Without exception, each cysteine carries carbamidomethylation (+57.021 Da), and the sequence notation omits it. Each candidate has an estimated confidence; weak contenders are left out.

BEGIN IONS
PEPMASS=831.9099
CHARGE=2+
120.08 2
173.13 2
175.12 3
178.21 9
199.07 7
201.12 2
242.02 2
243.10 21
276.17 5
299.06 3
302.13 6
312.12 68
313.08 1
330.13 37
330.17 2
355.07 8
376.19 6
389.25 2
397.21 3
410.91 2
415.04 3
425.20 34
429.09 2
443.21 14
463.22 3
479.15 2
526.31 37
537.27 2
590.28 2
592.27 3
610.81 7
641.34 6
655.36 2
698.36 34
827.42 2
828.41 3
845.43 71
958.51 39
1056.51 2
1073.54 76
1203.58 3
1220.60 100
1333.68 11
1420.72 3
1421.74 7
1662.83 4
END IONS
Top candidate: [+42.0106]-AESLFDIFGDHITR, probable or [+42.0106]-AESLFDIFGDHLTR, unlikely
The I/L forms fit the peaks equally well.
PTMs: acetylation on the N-terminus
Monoisotopic mass: 1661.8049 Da
Error: +0.2 ppm
Explained intensity: 90%
Residues whose order the peaks leave open: A1-E2
Fragment assignments, taking the likeliest candidate: 120.08: Imm-F, 173.13: internal-SL-CO, 175.12: y1, 201.12: internal-SL, 243.10: b2, 276.17: y2, 302.13: a3, 312.12: b3-H2O, 330.13: b3, 389.25: y3, 425.20: b4-H2O, 443.21: b4, 463.22: internal-SLFD, 526.31: y4, 537.27: y9(2+), 590.28: b5, 610.81: y10(2+), 641.34: y5, 698.36: y6, 827.42: y7-H2O, 828.41: y7-NH3, 845.43: y7, 958.51: y8, 1056.51: y9-NH3, 1073.54: y9, 1203.58: y10-NH3, 1220.60: y10, 1333.68: y11, 1420.72: y12

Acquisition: Species listed for the study: Spodoptera frugiperda and Trichoplusia ni. The sample: strain: High Five; material: cells; extract: tryptic peptides, high pH reversed-phase prefractionated; method: MaxQuant Andromeda peak list, HCD FTMS. The proteins were cleaved with trypsin. Peaks come from MaxQuant's processed lists, in which most multiply charged fragments are given as 1+.